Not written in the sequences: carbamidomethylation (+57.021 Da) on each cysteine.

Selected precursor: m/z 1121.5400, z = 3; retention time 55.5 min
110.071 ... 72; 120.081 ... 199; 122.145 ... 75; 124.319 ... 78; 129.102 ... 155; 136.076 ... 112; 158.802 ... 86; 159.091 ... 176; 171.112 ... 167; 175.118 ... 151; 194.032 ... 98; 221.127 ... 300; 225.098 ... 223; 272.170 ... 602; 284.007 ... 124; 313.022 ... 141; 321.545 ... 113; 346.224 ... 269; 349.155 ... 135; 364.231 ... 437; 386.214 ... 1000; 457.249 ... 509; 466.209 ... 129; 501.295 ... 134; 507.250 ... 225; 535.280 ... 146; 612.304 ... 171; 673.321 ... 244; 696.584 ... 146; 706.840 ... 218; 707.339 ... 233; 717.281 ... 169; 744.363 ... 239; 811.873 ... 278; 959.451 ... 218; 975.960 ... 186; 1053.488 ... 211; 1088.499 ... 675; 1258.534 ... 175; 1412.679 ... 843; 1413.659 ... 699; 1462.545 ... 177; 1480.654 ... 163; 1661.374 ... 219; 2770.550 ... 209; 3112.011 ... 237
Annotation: 110.07 = H immonium, 120.08 = F immonium, 171.11 = int(AV), 175.12 = y_1, 346.22 = b_3-H2O, 364.23 = b_3, 386.21 = y_4, 457.25 = y_5, 673.32 = y_7, 706.84 = y_16++, 707.34 = y_16++ isotope, 744.36 = y_8, 811.87 = b_15++, 959.45 = y_11, 975.96 = b_18++, 1088.50 = y_12, 1412.68 = y_16, 1480.65 = b_30-NH3++
Match: HLLPPN[Deamidated]SFEGAEEEAVQTPAGVESGAASEAPGGR
Estimated confidence: moderate
Other candidates: HLLPPNSFEGAEEEAVQTPAGVESGAASEAPGGR with an M+1 precursor (very low)
Either deamidation, or the instrument picked a heavier isotope.
Source protein: LBH domain-containing protein 1 (LBHD1, Q9BQE6) | Position in protein: 197-230 | Species: Homo sapiens

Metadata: The biological material was derived from Homo sapiens. The technique used to fragment the peptides was HCD.